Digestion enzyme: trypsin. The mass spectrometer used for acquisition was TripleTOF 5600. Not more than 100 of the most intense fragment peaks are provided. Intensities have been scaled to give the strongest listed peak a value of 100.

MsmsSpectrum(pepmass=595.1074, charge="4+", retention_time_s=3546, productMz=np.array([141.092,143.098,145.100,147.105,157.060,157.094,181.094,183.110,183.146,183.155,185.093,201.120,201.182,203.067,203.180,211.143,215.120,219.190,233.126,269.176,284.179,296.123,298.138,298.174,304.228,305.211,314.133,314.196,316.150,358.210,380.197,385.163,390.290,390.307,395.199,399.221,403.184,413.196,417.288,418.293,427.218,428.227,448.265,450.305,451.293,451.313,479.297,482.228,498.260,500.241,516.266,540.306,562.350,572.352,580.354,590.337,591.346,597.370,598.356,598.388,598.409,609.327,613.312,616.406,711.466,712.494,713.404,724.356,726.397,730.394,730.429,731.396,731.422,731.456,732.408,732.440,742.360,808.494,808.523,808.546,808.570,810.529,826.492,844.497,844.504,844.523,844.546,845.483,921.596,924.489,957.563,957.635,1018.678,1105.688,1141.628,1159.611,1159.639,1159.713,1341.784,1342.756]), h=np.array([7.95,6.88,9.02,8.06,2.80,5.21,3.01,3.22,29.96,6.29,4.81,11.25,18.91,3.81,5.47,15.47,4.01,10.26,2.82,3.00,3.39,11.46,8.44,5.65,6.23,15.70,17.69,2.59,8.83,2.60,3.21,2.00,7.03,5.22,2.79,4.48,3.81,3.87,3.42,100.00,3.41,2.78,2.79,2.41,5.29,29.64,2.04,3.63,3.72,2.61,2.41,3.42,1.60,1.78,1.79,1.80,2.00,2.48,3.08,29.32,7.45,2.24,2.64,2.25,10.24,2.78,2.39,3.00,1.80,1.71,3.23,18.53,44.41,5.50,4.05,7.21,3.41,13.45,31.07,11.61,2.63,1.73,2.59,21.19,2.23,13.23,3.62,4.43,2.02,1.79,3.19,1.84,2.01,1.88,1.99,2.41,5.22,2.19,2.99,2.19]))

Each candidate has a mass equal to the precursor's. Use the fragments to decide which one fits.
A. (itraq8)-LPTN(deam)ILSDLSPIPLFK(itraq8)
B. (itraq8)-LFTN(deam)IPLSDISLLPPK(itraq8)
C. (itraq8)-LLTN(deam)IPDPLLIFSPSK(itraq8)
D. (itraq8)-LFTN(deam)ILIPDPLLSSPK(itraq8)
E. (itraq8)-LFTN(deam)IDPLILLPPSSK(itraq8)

Which one? A, (itraq8)-LPTN(deam)ILSDLSPIPLFK(itraq8). The b and y ions that match come to 12 for A, 2 for B, 2 for C, 2 for D and 2 for E.

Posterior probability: 0.98
Matched peaks:
451.31 y1 +K(itraq8)
598.39 y2 +F
711.47 y3 +L
808.52 y4 +P
921.60 y5 +I
1018.68 y6 +P
1105.69 y7 +S
418.29 b1 +(itraq8)-L
616.41 b3 +PT
731.42 b4 +N(deam)
844.50 b5 +I
1159.64 b8 +LSD
713.40 b4-H2O
826.49 b5-H2O
1141.63 b8-H2O
1342.76 b10-NH3
390.31 a1
296.12 int(PTN(deam)-H2O)
298.14 int(LSD-H2O)
298.17 int(LSP)
314.13 int(PTN(deam))
316.15 int(LSD)
358.21 int(PLF)
403.18 int(SDLS)
427.22 int(PTN(deam)I)
305.21 cleaved tag